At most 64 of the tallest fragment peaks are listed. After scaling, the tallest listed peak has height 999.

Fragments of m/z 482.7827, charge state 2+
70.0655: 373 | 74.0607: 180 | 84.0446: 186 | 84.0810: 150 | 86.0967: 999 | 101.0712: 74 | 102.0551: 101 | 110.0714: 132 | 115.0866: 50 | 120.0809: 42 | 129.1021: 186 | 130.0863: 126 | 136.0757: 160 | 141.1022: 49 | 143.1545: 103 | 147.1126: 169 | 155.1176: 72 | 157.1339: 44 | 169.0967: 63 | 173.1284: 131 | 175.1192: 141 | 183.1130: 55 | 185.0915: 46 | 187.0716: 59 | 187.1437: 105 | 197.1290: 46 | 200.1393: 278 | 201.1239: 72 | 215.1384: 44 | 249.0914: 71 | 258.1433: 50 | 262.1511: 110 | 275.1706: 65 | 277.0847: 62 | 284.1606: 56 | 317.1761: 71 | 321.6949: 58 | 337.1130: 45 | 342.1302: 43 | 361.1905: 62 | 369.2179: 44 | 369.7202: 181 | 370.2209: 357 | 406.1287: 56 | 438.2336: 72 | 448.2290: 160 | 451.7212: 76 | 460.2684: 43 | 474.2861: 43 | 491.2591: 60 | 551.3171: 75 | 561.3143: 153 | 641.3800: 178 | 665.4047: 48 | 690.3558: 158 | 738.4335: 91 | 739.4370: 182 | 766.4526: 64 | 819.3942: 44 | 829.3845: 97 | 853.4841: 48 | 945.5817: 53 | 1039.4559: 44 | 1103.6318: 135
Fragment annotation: 86.10 Imm-L/I, 70.07 Imm-P, 200.14 a2, 175.12 y1, 262.15 y2, 369.22 y7^2
Candidate: NLPPAPLSR 90%
PTMs: none
Molecular formula: C43H73N13O12
Precursor mass error: +0.7 ppm
Bonds covered: 3 of 8
Source protein: Calcium permease (SMACR_04124, A0A8S8ZGD2)
Protein positions: 167-175
Neutral mass: 963.551 Da
Order taken from the database: N1-L2, P3-L7

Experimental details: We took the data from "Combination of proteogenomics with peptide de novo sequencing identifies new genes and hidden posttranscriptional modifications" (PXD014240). In terms of species, the sample is from Sordaria macrospora. The sample: strain: R19027 (wild type); genotype: wild type; genome: PRJNA391581; material: mycelium; time: 7 days; medium: BMM liquid medium; method: trypsin digestion, pH 8. The enzyme used for digestion was trypsin.